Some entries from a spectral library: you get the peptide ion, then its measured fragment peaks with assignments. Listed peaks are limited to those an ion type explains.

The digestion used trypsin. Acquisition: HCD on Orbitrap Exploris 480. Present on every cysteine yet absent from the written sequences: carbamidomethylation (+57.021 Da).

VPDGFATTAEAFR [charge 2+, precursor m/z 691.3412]
    120.080:286 "imm F"
    158.091:38 "y1-NH3"
    169.132:291 "a2"
    175.117:210 "y1"
    185.091:201 "int. PD-CO"
    197.127:162 "b2"
    205.096:36 "int. GF"
    213.085:486 "int. PD"
    270.106:404 "int. PDG"
    276.131:46 "int. GFA"
    305.159:36 "y2-NH3"
    312.153:79 "b3"
    320.120:55 "int. DGF"
    322.185:41 "y2"
    369.173:87 "b4"
    393.221:161 "y3"
    417.173:204 "int. PDGF"
    516.241:44 "b5"
    522.265:77 "y4"
    593.299:183 "y5"
    632.795:82 "y12-H2O++"
    641.801:477 "y12++"
    682.330:33 "precursor-H2O++"
    694.345:355 "y6"
    795.392:718 "y7"
    848.419:53 "y8-H2O"
    866.428:999 "y8"
    1013.497:248 "y9"
    1070.518:702 "y10"
    1167.523:53 "y11-H2O"
    1185.543:928 "y11"
    1282.596:210 "y12"
Est. probability: 0.99

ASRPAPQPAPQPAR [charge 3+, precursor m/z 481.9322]
    112.087:63 "imm R-NH3"
    131.082:57 "a2"
    141.102:172 "int. PA-CO"
    159.076:233 "b2"
    169.097:157 "int. PA"
    175.119:237 "y1"
    226.118:300 "int. PQ"
    284.662:132 "y5++"
    290.663:220 "b6++"
    315.178:58 "b3"
    326.183:100 "y3-NH3"
    343.207:200 "y3"
    346.180:48 "b7-NH3++"
    354.692:151 "b7++"
    403.220:80 "b8++"
    551.295:50 "b11++"
    568.319:999 "y5"
    639.352:54 "y6"
    680.382:148 "a7"
    708.377:531 "b7"
    736.408:491 "y7"
Est. probability: 0.99

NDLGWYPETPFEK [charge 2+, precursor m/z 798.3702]
    120.080:373 "imm F"
    129.101:401 "y1-H2O"
    136.075:446 "imm Y"
    143.117:92 "int. LG-CO"
    147.112:180 "y1"
    159.090:413 "imm W"
    171.112:90 "int. LG"
    201.122:185 "int. DL-CO"
    202.081:300 "a2"
    217.133:99 "int. PF-CO"
    227.102:92 "int. PE"
    229.118:100 "int. DL"
    230.075:742 "b2"
    245.128:149 "int. PF"
    258.143:86 "y2-H2O"
    276.155:111 "y2"
    315.164:95 "a3"
    328.146:122 "int. PET"
    343.158:367 "b3"
    374.167:142 "int. PFE"
    400.178:194 "b4"
    520.272:776 "y4"
    558.263:97 "a5"
    586.256:89 "b5"
    621.319:272 "y5"
    847.412:999 "y7"
    1010.473:478 "y8"
    1196.563:87 "y9"
    1253.576:258 "y10"
Est. probability: 0.99

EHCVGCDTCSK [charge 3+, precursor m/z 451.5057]
    110.071:299 "imm H"
    129.102:999 "y1-H2O"
    130.086:253 "y1-NH3"
    133.043:844 "imm C(cam)"
    147.113:412 "y1"
    234.144:371 "y2"
    249.097:216 "b2-H2O"
    267.108:441 "b2"
    394.175:333 "y3"
    409.128:260 "b3-H2O"
    427.139:337 "b3"
    495.222:346 "y4"
    508.194:155 "b4-H2O"
    583.226:143 "b5"
    592.242:179 "y5-H2O"
    610.247:524 "y5"
    770.274:128 "y6"
Est. probability: 0.99

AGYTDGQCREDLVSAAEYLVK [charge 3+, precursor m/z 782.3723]
    129.065:63 "b2"
    129.102:260 "y1-H2O"
    130.086:77 "y1-NH3"
    136.075:999 "imm Y"
    147.112:153 "y1"
    185.164:116 "int. LV-CO"
    212.102:51 "int. SAA-H2O"
    213.159:86 "int. LV"
    230.114:47 "int. SAA"
    246.181:90 "y2"
    265.117:54 "int. YT"
    292.128:65 "b3"
    359.263:46 "y3"
    522.323:61 "y4"
    627.244:44 "b11++"
    722.411:56 "y6"
    793.437:105 "y7"
    880.475:205 "y8"
    919.454:107 "y16++"
    976.970:65 "y17++"
    977.475:128 "y17++ iso1"
    979.548:67 "y9"
    1027.492:137 "y18++"
    1253.479:47 "b11"
Est. probability: 0.99

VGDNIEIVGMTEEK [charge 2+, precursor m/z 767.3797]
    129.101:406 "a2"
    130.086:107 "y1-NH3"
    147.112:268 "y1"
    157.096:166 "b2"
    200.138:193 "int. NI-CO"
    228.133:147 "int. NI"
    230.076:289 "int. DN"
    258.143:133 "y2-H2O"
    272.124:161 "b3"
    276.154:166 "y2"
    287.097:348 "int. GDN"
    358.171:105 "a4"
    386.164:323 "b4"
    387.182:117 "y3-H2O"
    400.179:133 "int. GDNI"
    405.196:118 "y3"
    471.253:239 "a5"
    482.222:162 "b5-NH3"
    499.248:174 "b5"
    506.242:310 "y4"
    611.262:130 "b6-NH3"
    628.292:102 "b6"
    637.280:119 "y5"
    694.302:784 "y6"
    793.371:696 "y7"
    906.453:507 "y8"
    1017.483:188 "y9-H2O"
    1035.495:999 "y9"
    1148.586:153 "y10"
Est. probability: 0.99